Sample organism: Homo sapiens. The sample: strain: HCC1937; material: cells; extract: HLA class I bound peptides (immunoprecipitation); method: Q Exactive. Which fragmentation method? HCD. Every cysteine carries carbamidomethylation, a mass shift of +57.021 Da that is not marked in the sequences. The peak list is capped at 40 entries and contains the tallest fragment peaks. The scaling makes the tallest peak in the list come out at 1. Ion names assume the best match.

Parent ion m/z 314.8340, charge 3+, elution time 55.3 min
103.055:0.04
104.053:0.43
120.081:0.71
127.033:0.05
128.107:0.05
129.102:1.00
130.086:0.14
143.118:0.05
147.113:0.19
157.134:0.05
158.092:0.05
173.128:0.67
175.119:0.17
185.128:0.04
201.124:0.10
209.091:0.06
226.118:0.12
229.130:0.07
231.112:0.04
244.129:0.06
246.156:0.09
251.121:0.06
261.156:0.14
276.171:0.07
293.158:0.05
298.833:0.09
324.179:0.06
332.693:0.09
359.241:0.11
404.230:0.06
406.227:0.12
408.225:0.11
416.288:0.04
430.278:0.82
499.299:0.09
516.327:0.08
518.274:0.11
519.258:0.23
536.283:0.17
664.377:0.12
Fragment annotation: 147.113 = y1 +K; 261.156 = y2 +N; 408.225 = y3 +F; 536.283 = y4 +Q; 664.377 = y5 +K; 332.693 = y5²⁺; 406.227 = y6²⁺ +F; 129.102 = y1-H2O; 130.086 = y1-NH3; 244.129 = y2-NH3; 518.274 = y4-H2O; 519.258 = y4-NH3; 324.179 = y5-NH3²⁺; 251.121 = a2; 404.230 = FKQ internal; 104.053 = imm(M); 120.081 = imm(F)
Top hit: MFKQFNK
Match confidence: 99%
Modified residues: none
Chemical formula: C44H67N11O10S
Precursor error: +0.9 ppm
Intensity explained: 56%
Bond coverage: 6 of 6
Source protein: Transcription intermediary factor 1-beta (TRIM28, Q13263)
Protein positions: 768-774
Protein's organism: Homo sapiens
Precursor neutral mass: 941.480 Da
Residues whose order the peaks leave open: none